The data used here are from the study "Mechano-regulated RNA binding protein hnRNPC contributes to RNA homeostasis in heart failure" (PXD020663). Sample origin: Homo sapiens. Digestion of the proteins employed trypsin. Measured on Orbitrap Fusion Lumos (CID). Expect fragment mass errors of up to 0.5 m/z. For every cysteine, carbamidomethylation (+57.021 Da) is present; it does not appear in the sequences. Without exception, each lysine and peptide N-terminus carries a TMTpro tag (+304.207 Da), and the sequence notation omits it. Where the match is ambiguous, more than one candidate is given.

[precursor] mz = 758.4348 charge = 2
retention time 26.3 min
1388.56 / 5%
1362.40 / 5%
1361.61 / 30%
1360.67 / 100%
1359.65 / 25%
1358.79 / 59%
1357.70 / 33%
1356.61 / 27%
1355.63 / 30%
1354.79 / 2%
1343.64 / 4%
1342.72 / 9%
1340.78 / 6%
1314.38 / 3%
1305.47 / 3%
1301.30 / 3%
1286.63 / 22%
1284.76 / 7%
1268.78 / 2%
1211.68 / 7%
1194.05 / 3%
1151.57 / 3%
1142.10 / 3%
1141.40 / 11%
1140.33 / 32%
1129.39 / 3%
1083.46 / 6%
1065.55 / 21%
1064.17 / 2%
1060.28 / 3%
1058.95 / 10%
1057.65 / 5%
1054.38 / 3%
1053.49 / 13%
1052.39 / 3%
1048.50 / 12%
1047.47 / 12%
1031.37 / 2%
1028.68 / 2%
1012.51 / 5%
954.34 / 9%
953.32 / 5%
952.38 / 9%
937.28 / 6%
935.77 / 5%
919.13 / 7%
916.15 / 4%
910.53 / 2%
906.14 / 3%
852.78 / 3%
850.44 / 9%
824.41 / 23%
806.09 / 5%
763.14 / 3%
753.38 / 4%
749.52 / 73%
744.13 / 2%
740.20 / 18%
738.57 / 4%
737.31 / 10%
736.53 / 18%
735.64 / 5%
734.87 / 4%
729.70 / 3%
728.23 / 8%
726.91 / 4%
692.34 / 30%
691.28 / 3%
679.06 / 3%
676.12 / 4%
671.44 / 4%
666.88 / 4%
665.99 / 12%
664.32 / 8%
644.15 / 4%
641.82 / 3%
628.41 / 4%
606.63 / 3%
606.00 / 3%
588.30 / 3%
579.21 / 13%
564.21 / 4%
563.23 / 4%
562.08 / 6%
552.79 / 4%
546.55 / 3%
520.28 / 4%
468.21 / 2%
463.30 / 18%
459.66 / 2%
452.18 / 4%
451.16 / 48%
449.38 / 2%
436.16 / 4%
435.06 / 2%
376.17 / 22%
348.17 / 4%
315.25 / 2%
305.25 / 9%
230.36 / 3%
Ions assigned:
451.16: y1
579.21: y2
753.38: y4
824.41: y5
952.38: y6
1053.49: y7
1140.33: y8
376.17: b1
463.30: b2
692.34: b4
850.44: b6
937.28: b7
1065.55: b8
1047.47: b8-18
1048.50: b8-17
348.17: a1
749.52: parent-18^2
452.18: y1 iso1
953.32: y6 iso1
1054.38: y7 iso1
1141.40: y8 iso1
Call: ASTQASSQK
Confidence: 99%
Chemical formula: C51[13C]14H112N14[15N]4O22; Calculated monoisotopic mass: 1514.8550 Da; Protein match: Myomesin-2 (MYOM2, P54296); Species: Homo sapiens; Observed mass: 1514.855 Da